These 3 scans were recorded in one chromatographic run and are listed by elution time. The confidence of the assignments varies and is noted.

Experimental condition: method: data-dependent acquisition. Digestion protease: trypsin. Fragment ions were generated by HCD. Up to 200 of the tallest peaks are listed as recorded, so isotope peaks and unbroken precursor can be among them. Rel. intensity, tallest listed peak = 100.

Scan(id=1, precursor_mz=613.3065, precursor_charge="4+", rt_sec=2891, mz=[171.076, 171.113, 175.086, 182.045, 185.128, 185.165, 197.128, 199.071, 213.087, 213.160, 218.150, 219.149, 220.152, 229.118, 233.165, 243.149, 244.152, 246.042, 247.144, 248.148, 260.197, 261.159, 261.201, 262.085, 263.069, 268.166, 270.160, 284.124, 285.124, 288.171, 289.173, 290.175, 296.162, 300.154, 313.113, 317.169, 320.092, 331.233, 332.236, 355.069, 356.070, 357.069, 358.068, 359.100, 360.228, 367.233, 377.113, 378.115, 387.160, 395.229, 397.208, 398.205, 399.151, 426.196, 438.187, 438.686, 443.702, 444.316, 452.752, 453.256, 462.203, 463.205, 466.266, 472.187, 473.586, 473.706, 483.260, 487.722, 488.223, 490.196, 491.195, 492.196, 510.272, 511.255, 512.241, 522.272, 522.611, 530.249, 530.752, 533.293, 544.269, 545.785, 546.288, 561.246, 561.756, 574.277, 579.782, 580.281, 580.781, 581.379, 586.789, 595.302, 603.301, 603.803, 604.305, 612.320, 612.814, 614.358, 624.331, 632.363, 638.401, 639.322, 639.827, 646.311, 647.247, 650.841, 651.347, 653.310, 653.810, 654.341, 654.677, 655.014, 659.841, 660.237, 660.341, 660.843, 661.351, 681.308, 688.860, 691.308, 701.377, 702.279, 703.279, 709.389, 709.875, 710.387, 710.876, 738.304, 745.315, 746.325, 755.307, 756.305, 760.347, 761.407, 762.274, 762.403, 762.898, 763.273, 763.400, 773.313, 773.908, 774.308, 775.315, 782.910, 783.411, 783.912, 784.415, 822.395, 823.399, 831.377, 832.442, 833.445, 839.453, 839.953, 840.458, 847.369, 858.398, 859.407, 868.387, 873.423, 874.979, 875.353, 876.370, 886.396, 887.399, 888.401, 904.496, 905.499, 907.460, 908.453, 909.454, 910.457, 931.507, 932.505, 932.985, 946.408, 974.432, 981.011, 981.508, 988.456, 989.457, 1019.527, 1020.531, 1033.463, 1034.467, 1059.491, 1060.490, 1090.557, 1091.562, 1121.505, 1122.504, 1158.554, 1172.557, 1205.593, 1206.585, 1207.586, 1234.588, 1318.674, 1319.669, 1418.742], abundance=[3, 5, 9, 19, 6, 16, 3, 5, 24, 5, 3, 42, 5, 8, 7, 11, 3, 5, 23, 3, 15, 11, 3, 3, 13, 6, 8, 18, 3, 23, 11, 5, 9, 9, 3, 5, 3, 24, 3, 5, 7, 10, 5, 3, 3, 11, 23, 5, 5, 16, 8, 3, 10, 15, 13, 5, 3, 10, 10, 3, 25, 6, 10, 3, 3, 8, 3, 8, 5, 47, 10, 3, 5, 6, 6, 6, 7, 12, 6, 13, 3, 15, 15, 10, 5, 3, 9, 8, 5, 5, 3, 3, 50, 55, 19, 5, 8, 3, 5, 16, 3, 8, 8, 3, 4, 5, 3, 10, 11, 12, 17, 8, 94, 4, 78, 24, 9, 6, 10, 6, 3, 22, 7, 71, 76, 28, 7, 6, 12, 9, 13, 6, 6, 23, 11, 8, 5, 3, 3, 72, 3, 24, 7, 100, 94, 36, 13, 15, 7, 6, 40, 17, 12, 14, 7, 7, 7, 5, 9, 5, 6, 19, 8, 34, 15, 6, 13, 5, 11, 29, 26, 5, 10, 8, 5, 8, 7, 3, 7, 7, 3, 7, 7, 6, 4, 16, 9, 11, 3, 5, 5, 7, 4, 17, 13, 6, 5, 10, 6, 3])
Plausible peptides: {"DM(ox)GGLPDALFVIDADHEH(cam)IAIK": "doubtful", "DM(ox)GGLPDALFVIDADH(cam)EHIAIK": "doubtful", "DM(ox)GGLPDALFVIDADHE(cam)HIAIK": "doubtful"}
These differ only in where the modification sits.
Fragment assignments, assuming the first: 260.197 -> y2, 331.233 -> y3, 444.316 -> y4, 638.401 -> y5, 904.496 -> y7, 452.752 -> y7++, 1019.527 -> y8, 510.272 -> y8++, 1090.557 -> y9, 545.785 -> y9++, 1205.593 -> y10, 603.301 -> y10++, 1318.674 -> y11, 659.841 -> y11++, 782.910 -> y13++, 522.272 -> y13+++, 839.453 -> y14++, 874.979 -> y15++, 981.011 -> y17++, 654.341 -> y17+++, 263.069 -> b2, 320.092 -> b3, 377.113 -> b4, 490.196 -> b5, 702.279 -> b7, 773.313 -> b8, 886.396 -> b9, 1033.463 -> b10, 650.841 -> y11-H2O++, 773.908 -> y13-H2O++, 199.071 -> b2-CH4SO, 313.113 -> b4-CH4SO, 359.100 -> b4-H2O, 426.196 -> b5-CH4SO, 472.187 -> b5-H2O, 755.307 -> b8-H2O, 822.395 -> b9-CH4SO, 868.387 -> b9-H2O, 462.203 -> a5, 745.315 -> a8, 858.398 -> a9, 171.113 -> int. GL, 185.128 -> int. AL, 185.165 -> int. VI-CO, 213.087 -> int. PD, 213.160 -> int. VI, 219.149 -> int. FV-CO, 229.118 -> int. ID, 233.165 -> int. LF-CO, 247.144 -> int. FV, 261.159 -> int. LF, 262.085 -> int. M(ox)GG, 268.166 -> int. GLP, 284.124 -> int. PDA, 300.154 -> int. DAL, 360.228 -> int. LFV, 397.208 -> int. LPDA, 574.277 -> int. HEH(cam)I, 220.152 -> int. FV-CO M+1, 248.148 -> int. FV M+1, 261.201 -> y2 M+1, 332.236 -> y3 M+1, 378.115 -> b4 M+1, 453.256 -> y7++ M+1, 463.205 -> a5 M+1, 491.195 -> b5 M+1, 492.196 -> b5 M+2, 522.611 -> y13+++ M+1, 546.288 -> y9++ M+1, 603.803 -> y10++ M+1, 604.305 -> y10++ M+2, 651.347 -> y11-H2O++ M+1, 654.677 -> y17+++ M+1, 655.014 -> y17+++ M+2, 660.341 -> y11++ M+1, 660.843 -> y11++ M+2, 703.279 -> b7 M+1, 746.325 -> a8 M+1, 756.305 -> b8-H2O M+1, 783.411 -> y13++ M+1, 783.912 -> y13++ M+2, 784.415 -> y13++ M+3, 823.399 -> b9-CH4SO M+1, 839.953 -> y14++ M+1, 840.458 -> y14++ M+2, 859.407 -> a9 M+1, 887.399 -> b9 M+1, 888.401 -> b9 M+2, 905.499 -> y7 M+1, 1020.531 -> y8 M+1, 1034.467 -> b10 M+1, 1091.562 -> y9 M+1, 1319.669 -> y11 M+1

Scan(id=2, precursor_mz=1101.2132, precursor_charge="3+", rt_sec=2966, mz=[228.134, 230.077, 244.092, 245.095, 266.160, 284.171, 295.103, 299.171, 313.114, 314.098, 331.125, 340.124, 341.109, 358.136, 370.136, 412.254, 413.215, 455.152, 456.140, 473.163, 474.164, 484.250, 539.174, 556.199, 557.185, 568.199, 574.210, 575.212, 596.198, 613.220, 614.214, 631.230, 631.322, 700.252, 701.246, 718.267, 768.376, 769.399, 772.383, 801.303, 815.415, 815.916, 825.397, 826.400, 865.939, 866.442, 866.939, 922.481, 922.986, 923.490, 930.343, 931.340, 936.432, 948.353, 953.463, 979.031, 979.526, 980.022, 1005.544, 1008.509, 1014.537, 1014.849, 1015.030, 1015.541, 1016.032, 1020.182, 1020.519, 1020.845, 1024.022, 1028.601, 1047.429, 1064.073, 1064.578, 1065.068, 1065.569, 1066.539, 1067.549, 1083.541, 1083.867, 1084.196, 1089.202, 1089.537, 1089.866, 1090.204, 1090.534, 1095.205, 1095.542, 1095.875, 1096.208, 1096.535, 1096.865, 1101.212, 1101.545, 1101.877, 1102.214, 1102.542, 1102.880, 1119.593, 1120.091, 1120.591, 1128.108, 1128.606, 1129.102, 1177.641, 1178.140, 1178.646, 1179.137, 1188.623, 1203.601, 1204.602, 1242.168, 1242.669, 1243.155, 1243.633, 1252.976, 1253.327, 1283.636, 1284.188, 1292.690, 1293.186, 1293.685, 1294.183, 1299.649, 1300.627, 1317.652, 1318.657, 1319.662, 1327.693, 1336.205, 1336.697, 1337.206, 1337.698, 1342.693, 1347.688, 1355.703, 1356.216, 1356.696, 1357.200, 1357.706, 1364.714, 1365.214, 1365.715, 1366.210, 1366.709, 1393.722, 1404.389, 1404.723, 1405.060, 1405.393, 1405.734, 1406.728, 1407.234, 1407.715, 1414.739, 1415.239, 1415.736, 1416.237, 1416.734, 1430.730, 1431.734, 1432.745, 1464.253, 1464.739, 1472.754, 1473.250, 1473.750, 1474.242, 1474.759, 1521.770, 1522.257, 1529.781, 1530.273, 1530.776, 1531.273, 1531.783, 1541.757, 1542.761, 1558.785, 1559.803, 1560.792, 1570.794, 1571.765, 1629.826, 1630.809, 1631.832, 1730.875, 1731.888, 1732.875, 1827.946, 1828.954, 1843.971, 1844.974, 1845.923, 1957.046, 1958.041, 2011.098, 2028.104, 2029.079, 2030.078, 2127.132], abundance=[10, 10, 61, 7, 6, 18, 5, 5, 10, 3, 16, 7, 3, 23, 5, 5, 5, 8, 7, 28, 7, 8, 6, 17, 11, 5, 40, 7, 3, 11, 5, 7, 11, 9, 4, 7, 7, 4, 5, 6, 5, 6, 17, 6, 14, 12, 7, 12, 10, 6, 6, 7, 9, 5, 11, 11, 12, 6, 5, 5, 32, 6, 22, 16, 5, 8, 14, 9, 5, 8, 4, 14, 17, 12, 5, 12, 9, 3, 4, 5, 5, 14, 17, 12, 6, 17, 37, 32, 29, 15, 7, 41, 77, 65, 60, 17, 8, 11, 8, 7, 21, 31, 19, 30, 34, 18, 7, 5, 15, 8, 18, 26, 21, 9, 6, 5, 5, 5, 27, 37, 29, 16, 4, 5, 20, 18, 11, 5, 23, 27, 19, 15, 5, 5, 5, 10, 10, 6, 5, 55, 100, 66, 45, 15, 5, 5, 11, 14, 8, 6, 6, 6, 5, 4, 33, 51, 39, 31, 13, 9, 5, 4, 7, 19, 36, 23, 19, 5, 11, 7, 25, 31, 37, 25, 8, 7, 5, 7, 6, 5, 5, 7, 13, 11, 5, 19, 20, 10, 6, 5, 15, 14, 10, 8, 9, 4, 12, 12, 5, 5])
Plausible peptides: {"(cam)-DANDTGSTEVQVALLTAQINHLQGHFAEHK": "tentative", "D(cam)ANDTGSTEVQVALLTAQINHLQGHFAEHK": "doubtful"}
These differ only in where the modification sits.
Fragment assignments, assuming the first: 284.171 -> y2, 413.215 -> y3, 484.250 -> y4, 631.322 -> y5, 768.376 -> y6, 825.397 -> y7, 953.463 -> y8, 1066.539 -> y9, 1203.601 -> y10, 1317.652 -> y11, 1430.730 -> y12, 1558.785 -> y13, 1629.826 -> y14, 815.415 -> y14++, 1730.875 -> y15, 865.939 -> y15++, 1843.971 -> y16, 922.481 -> y16++, 1957.046 -> y17, 979.031 -> y17++, 2028.104 -> y18, 1014.537 -> y18++, 2127.132 -> y19, 1064.073 -> y19++, 1128.108 -> y20++, 1177.641 -> y21++, 1242.168 -> y22++, 1292.690 -> y23++, 1336.205 -> y24++, 1364.714 -> y25++, 1415.239 -> y26++, 1472.754 -> y27++, 1529.781 -> y28++, 1020.182 -> y28+++, 244.092 -> b2, 358.136 -> b3, 473.163 -> b4, 574.210 -> b5, 631.230 -> b6, 718.267 -> b7, 948.353 -> b9, 1047.429 -> b10, 1571.765 -> b15, 266.160 -> y2-H2O, 936.432 -> y8-NH3, 1299.649 -> y11-H2O, 1300.627 -> y11-NH3, 1541.757 -> y13-NH3, 1005.544 -> y18-H2O++, 1119.593 -> y20-NH3++, 1284.188 -> y23-NH3++, 1327.693 -> y24-NH3++, 1355.703 -> y25-H2O++, 1356.216 -> y25-NH3++, 1464.253 -> y27-NH3++, 340.124 -> b3-H2O, 341.109 -> b3-NH3, 455.152 -> b4-H2O, 456.140 -> b4-NH3, 556.199 -> b5-H2O, 557.185 -> b5-NH3, 613.220 -> b6-H2O, 614.214 -> b6-NH3, 700.252 -> b7-H2O, 701.246 -> b7-NH3, 801.303 -> b8-H2O, 930.343 -> b9-H2O, 931.340 -> b9-NH3, 1095.205 -> precursor-H2O+++, 1101.212 -> precursor+++, 228.134 -> int. VQ, 230.077 -> int. ND, 299.171 -> int. QVA, 313.114 -> int. NDT-H2O, 331.125 -> int. NDT, 412.254 -> int. QVAL, 245.095 -> b2 M+1, 474.164 -> b4 M+1, 575.212 -> b5 M+1, 815.916 -> y14++ M+1, 826.400 -> y7 M+1, 866.442 -> y15++ M+1, 866.939 -> y15++ M+2, 922.986 -> y16++ M+1, 923.490 -> y16++ M+2, 979.526 -> y17++ M+1, 980.022 -> y17++ M+2, 1015.030 -> y18++ M+1, 1020.519 -> y28+++ M+1, 1020.845 -> y28+++ M+2, 1064.578 -> y19++ M+1, 1067.549 -> y9 M+1, 1095.542 -> precursor-H2O+++ M+1, 1095.875 -> precursor-H2O+++ M+2, 1096.208 -> precursor-H2O+++ M+3, 1101.545 -> precursor+++ M+1, 1101.877 -> precursor+++ M+2, 1102.214 -> precursor+++ M+3, 1120.091 -> y20-NH3++ M+1, 1120.591 -> y20-NH3++ M+2, 1128.606 -> y20++ M+1, 1129.102 -> y20++ M+2, 1178.140 -> y21++ M+1, 1178.646 -> y21++ M+2, 1204.602 -> y10 M+1, 1242.669 -> y22++ M+1, 1293.186 -> y23++ M+1, 1293.685 -> y23++ M+2, 1294.183 -> y23++ M+3, 1318.657 -> y11 M+1, 1319.662 -> y11 M+2, 1336.697 -> y24++ M+1, 1337.206 -> y24++ M+2, 1337.698 -> y24++ M+3, 1365.214 -> y25++ M+1, 1365.715 -> y25++ M+2, 1366.210 -> y25++ M+3, 1415.736 -> y26++ M+1, 1416.237 -> y26++ M+2, 1416.734 -> y26++ M+3, 1431.734 -> y12 M+1, 1432.745 -> y12 M+2, 1473.250 -> y27++ M+1, 1473.750 -> y27++ M+2, 1474.242 -> y27++ M+3, 1530.273 -> y28++ M+1, 1530.776 -> y28++ M+2, 1531.273 -> y28++ M+3, 1542.761 -> y13-NH3 M+1, 1731.888 -> y15 M+1, 1844.974 -> y16 M+1, 1958.041 -> y17 M+1

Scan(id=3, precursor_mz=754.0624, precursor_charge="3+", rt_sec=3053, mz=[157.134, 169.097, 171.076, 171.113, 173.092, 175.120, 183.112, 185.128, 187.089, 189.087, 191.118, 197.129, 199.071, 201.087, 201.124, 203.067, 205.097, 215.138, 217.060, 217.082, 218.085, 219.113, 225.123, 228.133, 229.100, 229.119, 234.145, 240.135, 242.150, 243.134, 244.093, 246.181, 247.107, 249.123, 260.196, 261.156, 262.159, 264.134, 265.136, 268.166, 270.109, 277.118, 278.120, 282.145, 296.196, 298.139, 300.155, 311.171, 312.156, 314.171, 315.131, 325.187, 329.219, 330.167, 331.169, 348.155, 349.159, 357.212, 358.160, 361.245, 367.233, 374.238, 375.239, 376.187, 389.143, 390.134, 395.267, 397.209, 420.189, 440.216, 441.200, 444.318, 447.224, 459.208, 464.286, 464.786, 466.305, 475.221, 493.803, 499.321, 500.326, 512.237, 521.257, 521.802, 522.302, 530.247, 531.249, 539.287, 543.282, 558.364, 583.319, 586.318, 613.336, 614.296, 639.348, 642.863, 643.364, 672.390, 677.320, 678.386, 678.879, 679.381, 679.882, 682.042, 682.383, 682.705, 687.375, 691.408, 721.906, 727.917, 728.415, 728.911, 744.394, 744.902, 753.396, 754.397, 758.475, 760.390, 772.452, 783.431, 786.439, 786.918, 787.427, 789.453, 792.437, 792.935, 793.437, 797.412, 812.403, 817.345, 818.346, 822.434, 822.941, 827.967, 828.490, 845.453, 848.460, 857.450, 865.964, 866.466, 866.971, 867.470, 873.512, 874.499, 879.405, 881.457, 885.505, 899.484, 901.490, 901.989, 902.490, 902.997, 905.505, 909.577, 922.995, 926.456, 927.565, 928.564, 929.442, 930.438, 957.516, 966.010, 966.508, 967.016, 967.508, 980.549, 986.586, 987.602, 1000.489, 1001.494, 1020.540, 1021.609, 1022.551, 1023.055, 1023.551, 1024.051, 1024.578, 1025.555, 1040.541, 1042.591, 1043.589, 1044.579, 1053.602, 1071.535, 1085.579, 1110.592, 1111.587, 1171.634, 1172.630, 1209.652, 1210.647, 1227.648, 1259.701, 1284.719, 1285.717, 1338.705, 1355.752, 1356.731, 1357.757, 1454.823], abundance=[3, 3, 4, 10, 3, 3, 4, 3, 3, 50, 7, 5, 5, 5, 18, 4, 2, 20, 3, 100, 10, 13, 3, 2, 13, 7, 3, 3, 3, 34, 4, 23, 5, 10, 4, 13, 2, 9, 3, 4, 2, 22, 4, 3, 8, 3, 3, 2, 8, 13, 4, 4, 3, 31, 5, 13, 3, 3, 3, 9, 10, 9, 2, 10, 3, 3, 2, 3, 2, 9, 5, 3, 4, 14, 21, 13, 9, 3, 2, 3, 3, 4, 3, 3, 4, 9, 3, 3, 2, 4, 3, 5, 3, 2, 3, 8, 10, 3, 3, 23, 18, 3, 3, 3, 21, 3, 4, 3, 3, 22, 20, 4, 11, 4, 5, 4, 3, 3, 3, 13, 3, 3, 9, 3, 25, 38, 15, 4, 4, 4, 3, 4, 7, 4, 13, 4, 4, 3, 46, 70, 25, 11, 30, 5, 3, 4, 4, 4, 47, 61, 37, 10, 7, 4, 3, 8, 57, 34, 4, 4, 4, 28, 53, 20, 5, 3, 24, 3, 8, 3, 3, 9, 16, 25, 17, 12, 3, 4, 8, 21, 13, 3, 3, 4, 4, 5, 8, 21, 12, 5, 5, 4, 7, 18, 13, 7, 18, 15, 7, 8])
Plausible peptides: {"SELEAFEVALEN(deam)VRPTVEVK": "confident"}
Fragment assignments: 246.181 -> y2, 672.390 -> y6, 828.490 -> y7, 927.565 -> y8, 464.286 -> y8++, 1042.591 -> y9, 521.802 -> y9++, 1171.634 -> y10, 586.318 -> y10++, 1284.719 -> y11, 642.863 -> y11++, 1355.752 -> y12, 678.386 -> y12++, 1454.823 -> y13, 727.917 -> y13++, 792.437 -> y14++, 865.964 -> y15++, 901.490 -> y16++, 966.010 -> y17++, 1022.551 -> y18++, 682.042 -> y18+++, 217.082 -> b2, 330.167 -> b3, 459.208 -> b4, 530.247 -> b5, 677.320 -> b6, 357.212 -> y3-H2O, 1024.578 -> y9-H2O, 1025.555 -> y9-NH3, 783.431 -> y14-H2O++, 857.450 -> y15-NH3++, 199.071 -> b2-H2O, 312.156 -> b3-H2O, 441.200 -> b4-H2O, 512.237 -> b5-H2O, 1071.535 -> b10-H2O, 189.087 -> a2, 157.134 -> int. AL-CO, 171.113 -> int. VA, 173.092 -> int. EA-CO, 183.112 -> int. TV-H2O, 185.128 -> int. AL, 191.118 -> int. AF-CO, 201.087 -> int. EA, 201.124 -> int. TV, 215.138 -> int. EL-CO, 219.113 -> int. AF, 225.123 -> int. EL-H2O, 229.119 -> int. EV, 243.134 -> int. EL, 249.123 -> int. FE-CO, 277.118 -> int. FE, 282.145 -> int. EVA-H2O, 300.155 -> int. EVA, 314.171 -> int. LEA, 348.155 -> int. EAF, 358.160 -> int. LEN(deam), 376.187 -> int. FEV, 447.224 -> int. AFEV, 218.085 -> b2 M+1, 278.120 -> int. FE M+1, 331.169 -> b3 M+1, 349.159 -> int. EAF M+1, 464.786 -> y8++ M+1, 531.249 -> b5 M+1, 643.364 -> y11++ M+1, 728.415 -> y13++ M+1, 728.911 -> y13++ M+2, 792.935 -> y14++ M+1, 793.437 -> y14++ M+2, 866.466 -> y15++ M+1, 866.971 -> y15++ M+2, 867.470 -> y15++ M+3, 901.989 -> y16++ M+1, 902.490 -> y16++ M+2, 902.997 -> y16++ M+3, 928.564 -> y8 M+1, 966.508 -> y17++ M+1, 967.016 -> y17++ M+2, 1023.055 -> y18++ M+1, 1023.551 -> y18++ M+2, 1024.051 -> y18++ M+3, 1043.589 -> y9 M+1, 1172.630 -> y10 M+1, 1285.717 -> y11 M+1